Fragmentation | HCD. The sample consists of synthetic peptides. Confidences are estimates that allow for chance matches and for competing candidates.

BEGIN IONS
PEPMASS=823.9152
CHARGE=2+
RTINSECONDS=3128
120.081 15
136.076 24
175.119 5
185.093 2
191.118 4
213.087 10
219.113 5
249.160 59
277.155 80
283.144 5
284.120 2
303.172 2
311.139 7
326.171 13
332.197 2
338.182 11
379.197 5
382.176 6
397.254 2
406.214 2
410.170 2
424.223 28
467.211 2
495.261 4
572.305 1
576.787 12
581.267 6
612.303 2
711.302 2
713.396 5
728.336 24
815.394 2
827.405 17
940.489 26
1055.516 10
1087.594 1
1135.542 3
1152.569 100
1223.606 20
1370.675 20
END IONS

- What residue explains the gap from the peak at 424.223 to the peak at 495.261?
  Spacing 71.038 -> alanine (A), residue mass 71.037.

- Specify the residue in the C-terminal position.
  R (arginine).

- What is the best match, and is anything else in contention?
  LYFAPDLVFNEYR
Assignment confidence: firm, 99%

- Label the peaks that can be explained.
  - 175.119: y(1)
- 338.182: y(2)
- 581.267: y(4)
- 728.336: y(5)
- 827.405: y(6)
- 940.489: y(7)
- 1055.516: y(8)
- 1152.569: y(9)
- 576.787: y(9)^2
- 1223.606: y(10)
- 612.303: y(10)^2
- 1370.675: y(11)
- 277.155: b(2)
- 424.223: b(3)
- 495.261: b(4)
- 1135.542: y(9)-17
- 406.214: b(3)-18
- 249.160: a(2)
- 815.394: precursor-17^2
- 185.093: internal-PD-28
- 191.118: internal-FA-28
- 213.087: internal-PD
- 219.113: internal-FA
- 283.144: internal-YF-28
- 311.139: internal-YF
- 326.171: internal-PDL
- 382.176: internal-YFA
- 572.305: internal-PDLVF
- 120.081: immonium F
- 136.076: immonium Y

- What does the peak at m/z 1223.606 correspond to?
  The signal at m/z 1223.606 corresponds to y(10), namely the last 10 residues (APDLVFNEYR), charge 1+.

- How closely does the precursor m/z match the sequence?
  We calculate m/z 823.9143, so the error is +1.1 ppm.

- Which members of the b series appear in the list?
  b2, b3 and b4.